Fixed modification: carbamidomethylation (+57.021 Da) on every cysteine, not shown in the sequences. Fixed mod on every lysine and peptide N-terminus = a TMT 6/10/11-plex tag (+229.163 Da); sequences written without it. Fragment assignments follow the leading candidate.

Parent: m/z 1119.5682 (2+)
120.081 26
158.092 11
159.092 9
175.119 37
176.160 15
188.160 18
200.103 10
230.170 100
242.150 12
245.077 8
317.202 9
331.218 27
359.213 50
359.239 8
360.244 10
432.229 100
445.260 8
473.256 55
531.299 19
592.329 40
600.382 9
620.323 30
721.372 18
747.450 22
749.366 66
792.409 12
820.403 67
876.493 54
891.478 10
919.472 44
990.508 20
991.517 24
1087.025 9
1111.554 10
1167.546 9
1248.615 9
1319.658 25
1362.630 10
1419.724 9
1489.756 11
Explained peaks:
y1: 175.119
y3: 359.239
y5: 600.382
y6: 747.450
y7: 876.493
y8: 991.517
y10: 1248.615
y11: 1319.658
y13: 1489.756
b1: 359.213
b2: 473.256
b3: 620.323
b4: 749.366
b5: 820.403
b6: 919.472
b7: 990.508
b10: 1362.630
y1-NH3: 158.092
a1: 331.218
a2: 445.260
a3: 592.329
a4: 721.372
a5: 792.409
a6: 891.478
int(AQ): 200.103
int(LQ): 242.150
int(ED): 245.077
imm(F): 120.081
cleaved tag: 230.170
Proposed peptide: ENFEAVAQEDEFLQLAR (near certain)
Chemical formula: C96[13C]4H153N24[15N]O33
Monoisotopic mass: 2237.1167 Da
Mass error: +2.3 ppm
Matched intensity: 79%
From protein: Kelch-like protein 30 (Klhl30, Q8C3F7)
Protein positions: 160-176
Protein's organism: Mus musculus
Measured neutral mass: 2237.122 Da
Stretches of unproven order: Q8-E9, L13-Q14, L15-A16

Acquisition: Species sampled: Mus musculus. The digestion used trypsin. Fragmentation by HCD; spectra measured on Q Exactive.